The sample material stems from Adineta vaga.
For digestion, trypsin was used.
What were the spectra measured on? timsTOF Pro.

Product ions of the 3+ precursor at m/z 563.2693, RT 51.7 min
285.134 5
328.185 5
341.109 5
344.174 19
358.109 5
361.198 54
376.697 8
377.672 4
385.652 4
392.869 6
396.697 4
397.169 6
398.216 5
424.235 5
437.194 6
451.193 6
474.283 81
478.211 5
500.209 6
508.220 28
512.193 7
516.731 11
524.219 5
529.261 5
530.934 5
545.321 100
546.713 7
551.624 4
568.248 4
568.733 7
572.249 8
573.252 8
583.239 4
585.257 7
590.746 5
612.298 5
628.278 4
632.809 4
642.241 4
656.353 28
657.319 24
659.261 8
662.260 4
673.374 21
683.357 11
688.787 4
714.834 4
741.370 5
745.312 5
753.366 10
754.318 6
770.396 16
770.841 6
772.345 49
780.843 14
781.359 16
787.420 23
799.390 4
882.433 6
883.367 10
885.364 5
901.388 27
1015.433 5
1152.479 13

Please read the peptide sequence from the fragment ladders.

From precursor m/z 563.2693 and charge 3+, the neutral mass comes to 1686.786 Da.

The y series goes from the C-terminus, and its starting value is water plus a proton (19.018):
y2 361.198: +342.180 = a mass that would fit R + W
y3 474.283: +113.085 = L/I
y4 545.321: +71.038 = A
y5 673.374: +128.053 = Q
y6 787.420: +114.046 = N
What remains between the final y ion and the whole peptide (MH+)? 900.37 = an unread stretch

b ladder (N-terminus first), start = proton (1.007):
b 398.216: +397.209 = an unread stretch
b 529.261: +131.045 = M
b 657.319: +128.058 = Q
b 772.345: +115.026 = D
b 901.388: +129.043 = E
b 1015.433: +114.045 = N

From these steps alone: [397.209 Da]MQDENQAL[342.180 Da]. I and L are not distinguished.

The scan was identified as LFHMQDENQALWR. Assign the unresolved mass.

The gap of 397.209 is LFH, calculated 397.211.
The gap of 342.180 is WR, calculated 342.180.
The whole peptide comes to 1686.794 Da, against 1686.786 measured.

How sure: firm, 99%
Peaks accounted for:
285.13	FH internal
344.17	y2-NH3
361.20	y2
377.67	b6-H2O++
397.17	HMQ internal
398.22	b3
451.19	b7++
474.28	y3
508.22	b8++
512.19	HMQD internal
529.26	b4
545.32	y4
572.25	b9++
656.35	y5-NH3
657.32	b5
673.37	y5
770.40	y6-NH3
772.35	b6
787.42	y6
901.39	b7
1015.43	b8